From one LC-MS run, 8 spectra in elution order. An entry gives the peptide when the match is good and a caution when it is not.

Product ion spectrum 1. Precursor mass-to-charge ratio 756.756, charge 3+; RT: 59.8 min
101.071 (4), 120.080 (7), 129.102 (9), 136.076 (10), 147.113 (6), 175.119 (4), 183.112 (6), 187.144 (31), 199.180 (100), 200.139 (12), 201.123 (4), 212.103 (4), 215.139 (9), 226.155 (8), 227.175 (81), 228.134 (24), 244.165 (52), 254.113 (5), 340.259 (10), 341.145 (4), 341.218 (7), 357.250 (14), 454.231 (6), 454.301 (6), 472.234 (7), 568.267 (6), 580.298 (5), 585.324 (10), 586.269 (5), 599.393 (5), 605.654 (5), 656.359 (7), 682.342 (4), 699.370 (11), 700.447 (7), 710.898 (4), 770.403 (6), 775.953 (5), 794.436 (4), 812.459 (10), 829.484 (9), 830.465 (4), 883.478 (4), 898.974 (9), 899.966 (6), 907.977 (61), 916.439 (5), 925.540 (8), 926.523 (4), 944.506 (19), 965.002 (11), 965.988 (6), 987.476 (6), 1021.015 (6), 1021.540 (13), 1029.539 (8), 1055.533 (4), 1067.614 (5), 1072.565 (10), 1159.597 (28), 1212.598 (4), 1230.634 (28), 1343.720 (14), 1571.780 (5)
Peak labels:
mz,ion
357.250,y3
1072.565,y9
1159.597,y10
1230.634,y11
1343.720,y12
907.977,y17++
965.002,y18++
1021.540,y19++
227.175,b2
340.259,b3
454.301,b4
812.459,b8
925.540,b9
899.966,b17++
926.523,y8-NH3
898.974,y17-H2O++
794.436,b8-H2O
199.180,a2
183.112,int(SL-H2O)
200.139,int(IN-CO)
201.123,int(SL)
212.103,int(NP)
226.155,int(PK)
228.134,int(IN)
341.218,int(IIN)
472.234,int(PSSSL)
585.324,int(PSSSLL)
Interpretation: IIINPSSSLLASQ[Deamidated]DETKLPKI
Est. probability: 0.90
Modifications: deamidation on Q13; Formula: C101H174N24O34

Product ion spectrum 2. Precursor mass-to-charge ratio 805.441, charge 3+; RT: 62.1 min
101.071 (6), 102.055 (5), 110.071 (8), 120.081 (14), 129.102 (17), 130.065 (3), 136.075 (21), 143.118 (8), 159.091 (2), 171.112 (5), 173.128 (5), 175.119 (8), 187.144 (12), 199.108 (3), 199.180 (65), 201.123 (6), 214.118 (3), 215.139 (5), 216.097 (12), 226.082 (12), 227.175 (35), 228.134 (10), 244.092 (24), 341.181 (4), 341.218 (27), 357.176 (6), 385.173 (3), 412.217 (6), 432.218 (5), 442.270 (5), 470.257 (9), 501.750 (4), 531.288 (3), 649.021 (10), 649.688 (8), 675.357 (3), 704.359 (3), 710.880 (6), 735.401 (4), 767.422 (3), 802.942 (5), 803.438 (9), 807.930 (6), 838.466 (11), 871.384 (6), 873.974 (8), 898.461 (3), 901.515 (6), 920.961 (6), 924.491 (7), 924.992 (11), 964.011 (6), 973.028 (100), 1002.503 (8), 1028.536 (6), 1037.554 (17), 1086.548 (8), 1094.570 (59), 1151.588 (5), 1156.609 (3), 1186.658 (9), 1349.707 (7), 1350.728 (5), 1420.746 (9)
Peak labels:
mz,ion
901.515,y8
1186.658,y11
1349.707,y12
675.357,y12++
1420.746,y13
710.880,y13++
767.422,y14++
802.942,y15++
838.466,y16++
873.974,y17++
924.491,y18++
973.028,y19++
1037.554,y20++
1094.570,y21++
227.175,b2
341.218,b3
470.257,b4
964.011,y19-H2O++
1028.536,y20-H2O++
199.180,a2
143.118,int(GL-CO)
171.112,int(GL)
199.108,int(PT)
214.118,int(AAA)
216.097,int(NE-CO)
226.082,int(NE-H2O)
228.134,int(IN)
244.092,int(NE)
341.181,int(PTAA)
357.176,int(INE)
412.217,int(PTAAA)
102.055,Imm-E
136.075,Imm-Y
924.992,y18++ 13C
Interpretation: IINEPTAAAIAYGLDKKVGAERN
Est. probability: 0.99
Modifications: none; Formula: C106H176N30O34

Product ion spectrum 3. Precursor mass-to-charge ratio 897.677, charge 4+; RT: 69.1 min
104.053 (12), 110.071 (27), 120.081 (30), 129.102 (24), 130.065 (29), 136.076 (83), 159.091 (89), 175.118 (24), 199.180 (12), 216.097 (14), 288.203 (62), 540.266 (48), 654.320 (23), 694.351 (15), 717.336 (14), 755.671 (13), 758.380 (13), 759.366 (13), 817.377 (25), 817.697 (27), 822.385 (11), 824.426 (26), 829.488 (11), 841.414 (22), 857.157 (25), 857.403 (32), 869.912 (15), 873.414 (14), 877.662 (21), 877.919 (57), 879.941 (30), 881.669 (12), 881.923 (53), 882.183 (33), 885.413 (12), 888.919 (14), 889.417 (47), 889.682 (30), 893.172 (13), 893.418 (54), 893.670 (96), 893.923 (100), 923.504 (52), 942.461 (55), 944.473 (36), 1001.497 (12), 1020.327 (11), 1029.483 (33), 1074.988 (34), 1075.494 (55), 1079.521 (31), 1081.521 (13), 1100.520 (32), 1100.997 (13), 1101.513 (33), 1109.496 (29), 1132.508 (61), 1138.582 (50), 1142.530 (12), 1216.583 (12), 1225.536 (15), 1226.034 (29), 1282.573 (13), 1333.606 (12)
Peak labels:
mz,ion
175.118,y1
288.203,y2
694.351,y5
841.414,y6
942.461,y7
1079.521,y8
540.266,y8++
1216.583,y9
758.380,y11++
1075.494,y16++
717.336,y16+++
1225.536,y18++
817.377,y18+++
1029.483,y24+++
893.172,p-H2O++++
893.418,p-NH3++++
104.053,Imm-M
110.071,Imm-H
120.081,Imm-F
136.076,Imm-Y
159.091,Imm-W
893.670,p-NH3++++ 13C
893.923,p-NH3++++ 13C2
1226.034,y18++ 13C
Interpretation: KYPIEHGIVTNWDDM[Oxidation]EKIWHHTFYNELR
Est. probability: 0.90
Modifications: oxidation on M15; Formula: C165H235N43O46S

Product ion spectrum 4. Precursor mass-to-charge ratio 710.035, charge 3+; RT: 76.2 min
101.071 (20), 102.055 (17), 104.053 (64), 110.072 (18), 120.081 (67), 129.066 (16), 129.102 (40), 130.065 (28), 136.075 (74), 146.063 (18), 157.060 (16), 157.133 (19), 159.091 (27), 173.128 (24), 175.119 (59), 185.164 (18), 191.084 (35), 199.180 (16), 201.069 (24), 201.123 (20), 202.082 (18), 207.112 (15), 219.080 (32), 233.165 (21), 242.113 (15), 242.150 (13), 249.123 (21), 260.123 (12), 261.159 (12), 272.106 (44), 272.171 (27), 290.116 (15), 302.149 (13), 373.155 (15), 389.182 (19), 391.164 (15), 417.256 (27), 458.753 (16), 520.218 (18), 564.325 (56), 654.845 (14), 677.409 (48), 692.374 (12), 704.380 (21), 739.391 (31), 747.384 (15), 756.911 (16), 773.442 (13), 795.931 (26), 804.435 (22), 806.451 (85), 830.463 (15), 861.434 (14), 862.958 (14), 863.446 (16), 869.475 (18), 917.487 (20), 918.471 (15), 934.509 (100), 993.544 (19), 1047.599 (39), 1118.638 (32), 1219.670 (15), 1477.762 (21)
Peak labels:
mz,ion
1047.599,y8
1118.638,y9
1477.762,y13
739.391,y13++
795.931,y14++
869.475,y15++
219.080,b2
290.116,b3
391.164,b4
917.487,y7-NH3
201.069,b2-H2O
272.106,b3-H2O
373.155,b4-H2O
520.218,b5-H2O
191.084,a2
704.380,p-NH3+++
242.113,int(SAT-H2O)
260.123,int(SAT)
102.055,Imm-E
104.053,Imm-M
120.081,Imm-F
Interpretation: MSATFIGNSTAIQ[Deamidated]ELFKRI
Est. probability: 0.90
Modifications: deamidation on Q13; Formula: C95H154N24O29S

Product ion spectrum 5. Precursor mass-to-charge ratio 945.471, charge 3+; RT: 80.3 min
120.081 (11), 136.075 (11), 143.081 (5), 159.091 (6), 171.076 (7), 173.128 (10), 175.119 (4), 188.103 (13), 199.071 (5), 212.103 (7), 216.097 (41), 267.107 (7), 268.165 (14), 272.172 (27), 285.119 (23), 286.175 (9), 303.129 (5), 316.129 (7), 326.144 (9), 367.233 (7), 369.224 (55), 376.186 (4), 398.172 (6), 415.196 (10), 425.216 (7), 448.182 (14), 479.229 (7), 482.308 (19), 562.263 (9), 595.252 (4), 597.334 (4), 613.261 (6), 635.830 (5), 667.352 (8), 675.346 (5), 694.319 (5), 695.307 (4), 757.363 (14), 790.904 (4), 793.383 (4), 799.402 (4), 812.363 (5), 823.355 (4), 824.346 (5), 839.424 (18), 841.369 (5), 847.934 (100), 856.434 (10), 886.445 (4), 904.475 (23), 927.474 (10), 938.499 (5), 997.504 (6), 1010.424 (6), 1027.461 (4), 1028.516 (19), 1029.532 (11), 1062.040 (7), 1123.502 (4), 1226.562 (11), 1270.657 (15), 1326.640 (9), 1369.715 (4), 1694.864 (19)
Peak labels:
mz,ion
175.119,y1
272.172,y2
369.224,y3
482.308,y4
597.334,y5
757.363,y6
856.434,y7
927.474,y8
1028.516,y9
1369.715,y12
143.081,b2++
303.129,b5-NH3++
823.355,b7-NH3
326.144,int(PNN)
398.172,int(SYF)
415.196,int(DWL)
425.216,int(PNNV)
120.081,Imm-F
136.075,Imm-Y
159.091,Imm-W
Interpretation: [Acetyl]-KNSSYFADWLPNNVKTAVC[Carbamidomethyl]DIPPR
Est. probability: 0.90
Next best: [Acetyl]-KNSSYFADWLPNVNKTAVC[Carbamidomethyl]DIPPR, 0.10
Modifications: acetylation on the N-terminus and carbamidomethylation on C19; Formula: C127H192N34O38S

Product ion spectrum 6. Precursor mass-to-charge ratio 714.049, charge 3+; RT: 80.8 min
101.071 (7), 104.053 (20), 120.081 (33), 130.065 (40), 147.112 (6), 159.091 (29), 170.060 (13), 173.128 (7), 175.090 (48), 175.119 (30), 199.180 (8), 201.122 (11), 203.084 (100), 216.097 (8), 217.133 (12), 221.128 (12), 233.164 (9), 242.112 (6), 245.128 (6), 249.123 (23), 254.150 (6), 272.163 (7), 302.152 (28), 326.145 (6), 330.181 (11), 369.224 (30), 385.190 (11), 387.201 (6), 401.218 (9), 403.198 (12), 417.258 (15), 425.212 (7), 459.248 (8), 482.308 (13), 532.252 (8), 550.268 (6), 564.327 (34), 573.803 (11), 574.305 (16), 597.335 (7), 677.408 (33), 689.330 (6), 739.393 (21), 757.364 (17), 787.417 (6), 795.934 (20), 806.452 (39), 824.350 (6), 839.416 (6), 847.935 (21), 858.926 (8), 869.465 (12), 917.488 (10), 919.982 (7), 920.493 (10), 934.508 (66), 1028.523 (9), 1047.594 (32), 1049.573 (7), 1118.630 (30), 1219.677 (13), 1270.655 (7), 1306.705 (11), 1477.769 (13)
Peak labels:
mz,ion
1047.594,y8
1118.630,y9
1219.677,y10
1306.705,y11
1477.769,y13
739.393,y13++
795.934,y14++
869.465,y15++
919.982,y16++
203.084,b2
302.152,b3
403.198,b4
550.268,b5
917.488,y7-NH3
459.248,y7-NH3++
787.417,y14-NH3++
385.190,b4-H2O
532.252,b5-H2O
175.090,a2
104.053,Imm-M
120.081,Imm-F
Interpretation: MAVTFIGNSTAIQ[Deamidated]ELFKRI
Est. probability: 0.90
Modifications: deamidation on Q13; Formula: C97H158N24O28S

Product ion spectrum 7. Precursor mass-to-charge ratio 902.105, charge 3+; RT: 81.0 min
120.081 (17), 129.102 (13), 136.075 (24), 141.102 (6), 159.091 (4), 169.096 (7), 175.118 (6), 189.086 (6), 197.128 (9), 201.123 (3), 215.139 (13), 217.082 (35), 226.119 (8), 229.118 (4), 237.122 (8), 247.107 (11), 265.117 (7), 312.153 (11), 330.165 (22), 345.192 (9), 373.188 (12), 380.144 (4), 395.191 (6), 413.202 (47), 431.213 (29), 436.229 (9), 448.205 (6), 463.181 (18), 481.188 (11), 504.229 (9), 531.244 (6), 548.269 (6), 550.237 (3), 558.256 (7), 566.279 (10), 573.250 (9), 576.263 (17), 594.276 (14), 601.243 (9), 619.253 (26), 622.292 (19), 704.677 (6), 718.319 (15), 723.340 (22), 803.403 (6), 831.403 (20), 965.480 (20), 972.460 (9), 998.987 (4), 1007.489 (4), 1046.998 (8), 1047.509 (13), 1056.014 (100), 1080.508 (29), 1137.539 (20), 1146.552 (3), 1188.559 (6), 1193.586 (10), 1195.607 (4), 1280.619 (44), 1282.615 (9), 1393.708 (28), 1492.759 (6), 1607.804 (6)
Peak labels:
mz,ion
965.480,y8
1080.508,y9
1193.586,y10
1280.619,y11
1393.708,y12
1492.759,y13
1607.804,y14
1007.489,y18++
1056.014,y19++
1137.539,y20++
217.082,b2
330.165,b3
431.213,b4
594.276,b5
998.987,y18-NH3++
1046.998,y19-H2O++
1047.509,y19-NH3++
312.153,b3-H2O
413.202,b4-H2O
576.263,b5-H2O
189.086,a2
566.279,a5
141.102,int(PA-CO)
169.096,int(PA)
237.122,int(TY-CO)
247.107,int(TY-H2O)
265.117,int(TY)
120.081,Imm-F
136.075,Imm-Y
Interpretation: TDITYPAGFMDVISIDKTGEN[Deamidated]FRL
Est. probability: 0.90
Modifications: deamidation on N21; Formula: C121H186N28O40S

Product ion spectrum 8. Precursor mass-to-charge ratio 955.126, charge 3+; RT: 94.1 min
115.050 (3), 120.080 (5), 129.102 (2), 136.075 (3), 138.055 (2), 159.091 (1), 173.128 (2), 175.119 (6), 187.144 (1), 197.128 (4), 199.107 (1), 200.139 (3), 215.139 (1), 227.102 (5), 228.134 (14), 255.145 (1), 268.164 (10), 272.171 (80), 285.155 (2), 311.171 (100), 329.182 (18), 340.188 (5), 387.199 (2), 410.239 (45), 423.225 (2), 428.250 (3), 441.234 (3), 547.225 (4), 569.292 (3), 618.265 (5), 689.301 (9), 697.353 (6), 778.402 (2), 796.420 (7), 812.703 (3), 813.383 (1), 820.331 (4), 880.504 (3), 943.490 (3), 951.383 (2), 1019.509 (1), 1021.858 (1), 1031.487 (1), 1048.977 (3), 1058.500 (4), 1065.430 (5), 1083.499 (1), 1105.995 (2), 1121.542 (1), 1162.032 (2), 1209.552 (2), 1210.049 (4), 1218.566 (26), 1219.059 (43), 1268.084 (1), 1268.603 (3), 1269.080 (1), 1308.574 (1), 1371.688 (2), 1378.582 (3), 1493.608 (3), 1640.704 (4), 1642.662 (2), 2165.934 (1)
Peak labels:
mz,ion
175.119,y1
272.171,y2
387.199,y3
547.225,y4
618.265,y5
689.301,y6
820.331,y7
951.383,y8
1065.430,y9
1048.977,y18++
1162.032,y20++
255.145,y2-NH3
340.188,int(PEL)
441.234,int(PELT)
569.292,int(PELTQ)
120.080,Imm-F
Interpretation: RALTVPELTQQ[Deamidated]VFDAKNMMAAC[Carbamidomethyl]DPR
Est. probability: 0.45
Next best: RALTVPELTQ[Deamidated]QVFDAKNMMAAC[Carbamidomethyl]DPR, 0.40

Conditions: Taxon: Homo sapiens. Sample conditions: extract: K-GG peptide immunoprecipitation; dose: 15 mg protein input. Peptide fragmentation: HCD.